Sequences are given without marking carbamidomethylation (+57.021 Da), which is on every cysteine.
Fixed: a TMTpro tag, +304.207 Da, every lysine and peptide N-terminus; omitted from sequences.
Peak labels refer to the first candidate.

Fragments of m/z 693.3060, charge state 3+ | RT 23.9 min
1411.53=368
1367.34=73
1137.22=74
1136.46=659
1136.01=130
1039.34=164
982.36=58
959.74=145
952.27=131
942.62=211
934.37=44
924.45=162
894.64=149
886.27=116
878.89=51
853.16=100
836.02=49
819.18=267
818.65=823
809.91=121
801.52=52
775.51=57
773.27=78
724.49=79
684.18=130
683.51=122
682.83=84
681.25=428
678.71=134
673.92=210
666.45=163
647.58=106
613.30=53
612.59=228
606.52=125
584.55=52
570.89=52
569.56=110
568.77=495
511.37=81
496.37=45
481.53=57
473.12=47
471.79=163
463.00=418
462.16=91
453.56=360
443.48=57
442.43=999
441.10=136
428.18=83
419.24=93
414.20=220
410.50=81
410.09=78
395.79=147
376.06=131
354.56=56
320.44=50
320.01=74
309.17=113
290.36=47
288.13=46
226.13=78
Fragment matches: 290.36 y2, 414.20 a1, 428.18 b5^2, 442.43 b1, 443.48 b1 13C, 471.79 b6^2, 568.77 y9^2, 612.59 y10^2, 613.30 b9^2, 773.27 b11^2, 809.91 y14-18^2, 818.65 y14^2, 853.16 y6, 924.45 b6-18, 942.62 b6, 952.27 b14^2, 982.36 y7, 1039.34 y8, 1136.46 y9, 1411.53 y12
Peptide matches:
1) HPQTSSPGECCQDDR, 99%
Modifications: only the fixed ones
Theoretical neutral mass: 2076.8914 Da
Precursor mass error: +2.3 ppm
Intensity explained: 50%
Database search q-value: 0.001
Protein match: Erbin (Erbin, Q80TH2)

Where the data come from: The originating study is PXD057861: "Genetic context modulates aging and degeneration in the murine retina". The analysed material came from Mus musculus. Half retinas extracted in methanol:acetonitrile:water, protein pellets resolubilized, reduced, alkylated, trypsin digested, C18 cleaned, TMTpro 16-plex labelled with pooled carrier; nanoLC 180 min on Orbitrap Eclipse with FAIMS, SPS MS3 real-time search, positive mode. Sample conditions: material: retina; mixed conditions: nine mouse strains at 4, 12 and 18 months, both sexes, plus pooled carrier channel. Digestion of the proteins employed trypsin. Data were collected with CID fragmentation on Orbitrap Eclipse. Low-resolution MS/MS; allow 0.5 m/z on fragment masses.